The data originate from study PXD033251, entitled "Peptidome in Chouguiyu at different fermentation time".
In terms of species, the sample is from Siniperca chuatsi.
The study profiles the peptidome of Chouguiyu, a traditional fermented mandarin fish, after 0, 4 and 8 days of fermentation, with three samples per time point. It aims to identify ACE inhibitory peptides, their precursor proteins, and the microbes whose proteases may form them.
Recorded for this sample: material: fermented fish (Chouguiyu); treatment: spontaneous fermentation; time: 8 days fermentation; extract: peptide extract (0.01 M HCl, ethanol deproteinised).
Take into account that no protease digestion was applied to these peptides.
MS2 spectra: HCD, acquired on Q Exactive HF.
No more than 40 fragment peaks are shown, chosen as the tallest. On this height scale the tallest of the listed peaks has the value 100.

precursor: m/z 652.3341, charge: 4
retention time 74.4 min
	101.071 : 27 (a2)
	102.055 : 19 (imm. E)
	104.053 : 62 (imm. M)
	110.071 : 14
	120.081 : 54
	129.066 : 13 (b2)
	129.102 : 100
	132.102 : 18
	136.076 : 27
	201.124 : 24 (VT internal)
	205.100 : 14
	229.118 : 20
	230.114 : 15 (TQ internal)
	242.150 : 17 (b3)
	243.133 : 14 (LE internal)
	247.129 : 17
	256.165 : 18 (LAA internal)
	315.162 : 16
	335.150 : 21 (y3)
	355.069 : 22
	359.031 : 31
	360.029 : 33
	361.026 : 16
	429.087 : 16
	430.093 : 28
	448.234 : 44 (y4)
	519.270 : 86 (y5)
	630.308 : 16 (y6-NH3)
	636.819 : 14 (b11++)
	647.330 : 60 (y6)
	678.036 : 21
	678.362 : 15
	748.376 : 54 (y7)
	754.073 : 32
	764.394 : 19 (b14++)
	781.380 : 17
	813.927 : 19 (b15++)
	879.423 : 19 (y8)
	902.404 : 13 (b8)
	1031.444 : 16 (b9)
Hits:
  GALEEMRDEKLAALVTMTQALCRG (confidence 99%)
PTMs: none; Elemental formula: C108H188N32O36S3; Calculated monoisotopic mass: 2605.3026 Da; Matched intensity: 54%; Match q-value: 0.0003; Residues whose order the peaks leave open: G1-A2, E4-D8, K10-L11, A12-L14, C22-G24